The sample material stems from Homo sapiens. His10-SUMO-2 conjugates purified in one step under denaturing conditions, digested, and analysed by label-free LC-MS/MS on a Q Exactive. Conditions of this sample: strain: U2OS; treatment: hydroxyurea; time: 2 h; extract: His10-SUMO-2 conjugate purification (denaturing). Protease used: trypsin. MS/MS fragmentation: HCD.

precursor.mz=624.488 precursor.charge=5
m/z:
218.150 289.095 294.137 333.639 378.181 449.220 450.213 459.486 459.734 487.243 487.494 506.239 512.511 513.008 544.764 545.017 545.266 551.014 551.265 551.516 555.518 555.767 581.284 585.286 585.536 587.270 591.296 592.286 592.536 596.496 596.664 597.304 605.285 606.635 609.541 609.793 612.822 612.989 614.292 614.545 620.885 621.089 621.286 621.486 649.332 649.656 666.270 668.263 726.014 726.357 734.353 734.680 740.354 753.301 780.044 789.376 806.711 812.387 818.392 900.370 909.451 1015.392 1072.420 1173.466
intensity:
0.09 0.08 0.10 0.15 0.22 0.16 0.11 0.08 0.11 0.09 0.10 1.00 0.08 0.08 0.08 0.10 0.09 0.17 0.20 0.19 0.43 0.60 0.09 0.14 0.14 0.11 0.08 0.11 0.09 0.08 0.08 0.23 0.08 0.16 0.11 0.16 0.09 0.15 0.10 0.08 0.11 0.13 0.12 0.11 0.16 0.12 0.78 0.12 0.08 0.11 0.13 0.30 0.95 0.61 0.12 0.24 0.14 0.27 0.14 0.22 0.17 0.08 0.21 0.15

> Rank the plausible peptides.
[Carbamyl]-SYRHSGSLINHRQTHQTGDFSC[Carbamidomethyl]GAC[Carbamidomethyl]AK
ID confidence: 0.99

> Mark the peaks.
218.15 (y2) | 378.18 (y3) | 449.22 (y4) | 506.24 (y5) | 666.27 (y6) | 333.64 (y6(2+)) | 753.30 (y7) | 900.37 (y8) | 1015.39 (y9) | 1072.42 (y10) | 1173.47 (y11) | 450.21 (b3) | 587.27 (b4) | 294.14 (b4(2+)) | 909.45 (b15(2+)) | 606.64 (b15(3+)) | 740.35 (b19(3+)) | 789.38 (b20(3+)) | 818.39 (b21(3+)) | 620.89 (prec-H2O(5+)) | 621.09 (prec-NH3(5+)) | 289.10 (C[Carbamidomethyl]GA internal) | 621.29 (prec-NH3(5+) M+1) | 621.49 (prec-NH3(5+) M+2)

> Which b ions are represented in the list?
b3, b4, b15, b19, b20 and b21.

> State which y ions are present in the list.
y2, y3, y4, y5, y6, y7, y8, y9, y10 and y11.

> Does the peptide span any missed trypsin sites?
2, after R3 and R12.

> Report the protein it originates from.
Zinc finger protein 646 (ZNF646, O15015), residues 625 to 651.